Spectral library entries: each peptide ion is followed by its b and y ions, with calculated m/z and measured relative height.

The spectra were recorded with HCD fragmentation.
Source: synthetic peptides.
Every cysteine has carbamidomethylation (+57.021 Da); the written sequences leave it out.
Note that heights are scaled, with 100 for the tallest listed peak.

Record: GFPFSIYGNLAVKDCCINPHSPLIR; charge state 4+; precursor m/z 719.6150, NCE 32
175.119 | 40% [y1]
205.097 | 16% [b2]
302.150 | 13% [b3]
361.719 | 18% [y6^2]
410.245 | 53% [y7^2]
449.218 | 6% [b4]
467.267 | 9% [y8^2]
498.340 | 41% [y4]
537.269 | 13% [y13^3]
585.372 | 52% [y5]
683.840 | 17% [y11^2]
688.687 | 32% [y18^3]
722.431 | 18% [y6]
741.353 | 23% [y12^2]
743.042 | 69% [y19^3]
780.737 | 30% [y20^3]
805.401 | 60% [y13^2]
809.747 | 75% [y21^3]
819.484 | 100% [y7]
854.935 | 39% [y14^2]
858.770 | 19% [y22^3]
890.453 | 48% [y15^2]
891.121 | 22% [y23^3]
933.526 | 44% [y8]
946.995 | 15% [y16^2]
1032.527 | 47% [y18^2]
1046.611 | 12% [y9]
1114.059 | 41% [y19^2]
1609.794 | 10% [y13]

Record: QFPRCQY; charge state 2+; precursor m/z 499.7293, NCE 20
182.081 | 20% [y1]
276.134 | 30% [b2]
310.140 | 2% [y2]
345.163 | 9% [b5^2]
362.166 | 37% [y5^2]
409.192 | 6% [b6^2]
435.700 | 2% [y6^2]
470.170 | 4% [y3]
529.288 | 2% [b4]
626.271 | 6% [y4]
689.319 | 8% [b5]
723.324 | 100% [y5]
817.377 | 3% [b6]
870.393 | 2% [y6]

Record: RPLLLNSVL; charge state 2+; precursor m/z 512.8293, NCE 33
132.102 | 23% [y1]
231.170 | 7% [y2]
254.161 | 3% [b2]
297.210 | 4% [b5^2]
354.232 | 7% [b6^2]
367.245 | 5% [b3]
397.748 | 23% [b7^2]
480.329 | 31% [b4]
593.413 | 38% [b5]
707.456 | 37% [b6]
794.488 | 100% [b7]
893.557 | 24% [b8]

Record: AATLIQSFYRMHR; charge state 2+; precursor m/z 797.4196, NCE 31
175.119 | 100% [y1]
244.129 | 31% [b3]
312.178 | 15% [y2]
357.213 | 31% [b4]
443.218 | 9% [y3]
470.297 | 5% [b5]
619.317 | 7% [y9^2]
710.364 | 6% [b12^2]
1282.661 | 7% [b11]
1419.720 | 32% [b12]

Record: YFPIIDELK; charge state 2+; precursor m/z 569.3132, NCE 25
147.113 | 1% [y1]
260.197 | 3% [y2]
311.139 | 18% [b2]
365.721 | 1% [y6^2]
389.239 | 1% [y3]
408.192 | 1% [b3]
414.247 | 100% [y7^2]
487.781 | 4% [y8^2]
504.266 | 2% [y4]
521.276 | 1% [b4]
617.350 | 7% [y5]
634.360 | 1% [b5]
730.435 | 3% [y6]
827.487 | 55% [y7]
878.429 | 1% [b7]
974.556 | 1% [y8]
991.513 | 1% [b8]

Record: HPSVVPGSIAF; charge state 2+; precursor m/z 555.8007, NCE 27
166.086 | 87% [y1]
235.119 | 9% [b2]
237.123 | 58% [y2]
350.207 | 2% [y3]
381.201 | 23% [b8^2]
421.219 | 4% [b4]
437.239 | 1% [y4]
437.743 | 10% [b9^2]
473.261 | 9% [b10^2]
520.288 | 63% [b5]
591.314 | 23% [y6]
617.341 | 1% [b6]
674.362 | 7% [b7]
761.394 | 100% [b8]
874.478 | 59% [b9]
945.515 | 57% [b10]

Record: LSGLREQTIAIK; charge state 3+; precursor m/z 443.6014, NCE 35
147.113 | 72% [y1]
201.123 | 24% [b2]
258.145 | 4% [b3]
260.197 | 33% [y2]
331.234 | 16% [y3]
443.243 | 70% [b8^2]
564.840 | 35% [y10^2]
608.356 | 100% [y11^2]
885.479 | 17% [b8]
1069.600 | 15% [b10]